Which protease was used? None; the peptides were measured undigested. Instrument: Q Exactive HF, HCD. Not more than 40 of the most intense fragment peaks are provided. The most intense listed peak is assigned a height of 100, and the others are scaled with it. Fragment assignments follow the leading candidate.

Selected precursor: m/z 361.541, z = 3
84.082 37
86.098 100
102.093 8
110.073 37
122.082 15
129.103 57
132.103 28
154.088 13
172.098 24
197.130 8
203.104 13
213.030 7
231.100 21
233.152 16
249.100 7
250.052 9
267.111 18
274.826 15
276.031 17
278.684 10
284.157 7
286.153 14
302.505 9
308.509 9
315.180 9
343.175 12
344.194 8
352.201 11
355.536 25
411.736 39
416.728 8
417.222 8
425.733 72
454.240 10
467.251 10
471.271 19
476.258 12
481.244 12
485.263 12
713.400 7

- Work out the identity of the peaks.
  - 132.103: y1
- 233.152: y2
- 286.153: b2
- 343.175: b3
- 471.271: b4
- 713.400: b6
- 425.733: b7++
- 476.258: b8++
- 352.201: y3-H2O
- 481.244: y4-H2O
- 454.240: b4-NH3
- 416.728: b7-H2O++
- 417.222: b7-NH3++
- 467.251: b8-H2O++
- 315.180: a3
- 355.536: prec-H2O+++
- 249.100: int(EH-H2O)
- 267.111: int(EH)
- 84.082: imm(K-NH3)
- 86.098: imm(L/I)
- 110.073: imm(H)

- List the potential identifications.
  REGKLEHTL
Posterior probability: 99%

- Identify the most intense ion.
  The peak at m/z 86.098 belongs to imm(L/I), i.e. the immonium ion of leucine or isoleucine.